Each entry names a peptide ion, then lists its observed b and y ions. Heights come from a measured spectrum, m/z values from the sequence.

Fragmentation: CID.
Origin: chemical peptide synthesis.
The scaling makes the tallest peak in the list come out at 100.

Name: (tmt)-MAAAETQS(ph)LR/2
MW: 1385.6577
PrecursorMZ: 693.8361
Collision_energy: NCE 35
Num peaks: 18
288.203 39 y2
361.211 12 b1
432.248 19 b2
455.201 6 y3
478.216 2 y8(2+)
503.285 23 b3
513.734 3 y9(2+)
574.322 26 b4
583.260 3 y4
684.308 100 y5
703.365 37 b5
804.412 13 b6
813.350 7 y6
884.387 11 y7
932.471 15 b7
955.424 8 y8
1026.462 8 y9
1212.553 6 b9

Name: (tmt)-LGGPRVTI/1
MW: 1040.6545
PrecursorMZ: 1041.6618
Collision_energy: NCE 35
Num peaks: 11
343.254 21 b1
400.276 24 b2
457.297 33 b3
488.319 3 y4
554.350 3 b4
585.372 18 y5
642.393 18 y6
699.415 29 y7
710.451 100 b5
809.519 35 b6
910.567 93 b7

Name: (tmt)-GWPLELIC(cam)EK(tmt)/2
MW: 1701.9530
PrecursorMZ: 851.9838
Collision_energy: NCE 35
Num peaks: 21
287.192 12 b1
376.276 14 y1
446.262 3 y5(2+)
473.271 40 b2
505.318 6 y2
570.324 2 b3
615.852 2 y8(2+)
665.349 30 y3
683.408 8 b4
708.892 4 y9(2+)
778.433 18 y4
812.450 28 b5
891.517 23 y5
925.534 19 b6
1020.560 12 y6
1038.619 19 b7
1133.644 6 y7
1198.649 6 b8
1230.697 100 y8
1327.692 11 b9
1416.776 7 y9

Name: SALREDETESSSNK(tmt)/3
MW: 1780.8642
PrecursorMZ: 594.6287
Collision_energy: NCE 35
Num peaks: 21
289.179 4 y3(2+)
332.695 6 y4(2+)
376.276 30 y1
440.732 2 y6(2+)
451.714 2 b8(2+)
490.319 40 y2
491.256 16 y7(2+)
516.236 16 b9(2+)
557.304 4 b5
559.752 44 b10(2+)
577.351 100 y3
603.268 6 b11(2+)
646.784 14 b12(2+)
664.383 8 y4
672.331 2 b6
703.805 10 b13(2+)
751.415 4 y5
801.374 4 b7
902.421 2 b8
1031.464 8 b9
1118.496 4 b10

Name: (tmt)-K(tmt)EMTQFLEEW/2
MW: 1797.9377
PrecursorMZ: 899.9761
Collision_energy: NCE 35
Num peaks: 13
538.812 13 b5(2+)
587.428 2 b1
612.347 28 b6(2+)
668.889 23 b7(2+)
716.471 3 b2
733.410 47 b8(2+)
797.931 100 b9(2+)
847.511 2 b3
948.559 2 b4
1076.617 6 b5
1223.686 5 b6
1336.770 5 b7
1465.812 4 b8

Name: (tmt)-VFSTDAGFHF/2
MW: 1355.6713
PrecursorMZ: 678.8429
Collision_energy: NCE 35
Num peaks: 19
303.145 26 y2
329.239 6 b1
441.193 3 y8(2+)
450.214 3 y3
476.307 7 b2
507.235 4 y4
514.727 11 y9(2+)
563.339 5 b3
578.272 57 y5
596.303 96 b9(2+)
664.387 6 b4
693.299 1 y6
779.414 91 b5
794.347 5 y7
850.451 9 b6
881.379 6 y8
907.472 30 b7
1028.447 7 y9
1054.541 100 b8

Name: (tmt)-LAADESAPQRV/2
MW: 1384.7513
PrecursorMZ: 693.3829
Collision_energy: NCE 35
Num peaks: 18
329.188 1 y6(2+)
343.254 14 b1
414.291 11 b2
485.328 8 b3
486.741 2 y9(2+)
499.299 13 y4
570.336 6 y5
600.355 100 b4
634.843 33 b10(2+)
657.368 32 y6
729.398 21 b5
786.410 75 y7
816.430 13 b6
887.467 28 b7
901.437 9 y8
972.474 10 y9
1043.512 24 y10
1112.578 2 b9